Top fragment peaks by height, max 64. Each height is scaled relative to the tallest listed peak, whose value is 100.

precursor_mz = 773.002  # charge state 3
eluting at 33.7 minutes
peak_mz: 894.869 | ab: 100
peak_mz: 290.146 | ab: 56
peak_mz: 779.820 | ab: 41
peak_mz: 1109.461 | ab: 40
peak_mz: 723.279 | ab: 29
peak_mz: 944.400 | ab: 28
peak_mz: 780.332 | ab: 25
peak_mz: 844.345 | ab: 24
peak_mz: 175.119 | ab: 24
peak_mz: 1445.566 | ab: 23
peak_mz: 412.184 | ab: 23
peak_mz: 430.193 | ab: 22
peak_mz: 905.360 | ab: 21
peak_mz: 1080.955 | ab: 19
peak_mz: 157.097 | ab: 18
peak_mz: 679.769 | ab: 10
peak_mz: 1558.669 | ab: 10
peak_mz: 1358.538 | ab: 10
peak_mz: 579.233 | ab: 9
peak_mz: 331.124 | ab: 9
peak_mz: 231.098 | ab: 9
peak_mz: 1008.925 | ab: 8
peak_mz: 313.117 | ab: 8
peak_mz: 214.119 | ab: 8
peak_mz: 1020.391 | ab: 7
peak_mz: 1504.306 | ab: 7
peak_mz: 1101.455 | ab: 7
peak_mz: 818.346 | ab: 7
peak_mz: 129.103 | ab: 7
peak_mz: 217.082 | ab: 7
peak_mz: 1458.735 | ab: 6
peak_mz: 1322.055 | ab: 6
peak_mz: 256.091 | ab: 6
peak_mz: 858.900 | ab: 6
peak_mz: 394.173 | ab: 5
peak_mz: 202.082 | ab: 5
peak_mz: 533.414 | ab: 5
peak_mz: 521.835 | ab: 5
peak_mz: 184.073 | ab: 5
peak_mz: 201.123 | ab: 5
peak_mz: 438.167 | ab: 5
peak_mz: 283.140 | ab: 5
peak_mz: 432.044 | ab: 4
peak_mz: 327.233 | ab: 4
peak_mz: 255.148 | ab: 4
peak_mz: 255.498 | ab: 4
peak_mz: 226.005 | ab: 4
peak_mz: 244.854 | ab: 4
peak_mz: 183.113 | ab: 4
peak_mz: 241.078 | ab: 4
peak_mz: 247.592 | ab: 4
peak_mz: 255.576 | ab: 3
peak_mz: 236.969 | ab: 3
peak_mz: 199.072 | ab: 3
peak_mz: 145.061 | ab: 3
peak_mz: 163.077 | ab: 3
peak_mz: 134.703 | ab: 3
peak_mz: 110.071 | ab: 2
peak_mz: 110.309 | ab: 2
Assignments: 175.119 [y1+], 290.146 [y2+], 818.346 [y6+], 905.360 [y7+], 1020.391 [y8+], 579.233 [y9++], 1358.538 [y12+], 679.769 [y12++], 1445.566 [y13+], 723.279 [y13++], 1558.669 [y14+], 779.820 [y14++], 844.345 [y15++], 894.869 [y16++], 944.400 [y17++], 1008.925 [y18++], 1080.955 [y20++], 1109.461 [y21++], 157.097 [b2+], 214.119 [b3+], 430.193 [b5+], 283.140 [b4-H2O+], 412.184 [b5-H2O+], 129.103 [a2+], 145.061 [internal GS], 183.113 [internal VT-H2O], 184.073 [internal GGS-H2O], 199.072 [internal SE-H2O], 201.123 [internal VT], 202.082 [internal GGS], 217.082 [internal SE], 231.098 [internal TE], 331.124 [internal GGSE], 110.071 [Imm-H]
Top hit: VGGSEVTELSGSGHDSSYYDDR
Certainty: firm, 99%
Could also be: none
Modified residues: none
Formula: C95H141N27O41
Cleavages seen: 16 of 21
Protein: Bromodomain-containing protein 9 (BRD9, Q9H8M2)
Residues: 34-55
Taxon: Homo sapiens
Order taken from the database: G11-G13, S17-D20

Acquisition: The sample was obtained from Homo sapiens. Proteins were cut into peptides with trypsin. Fragmentation was done with HCD.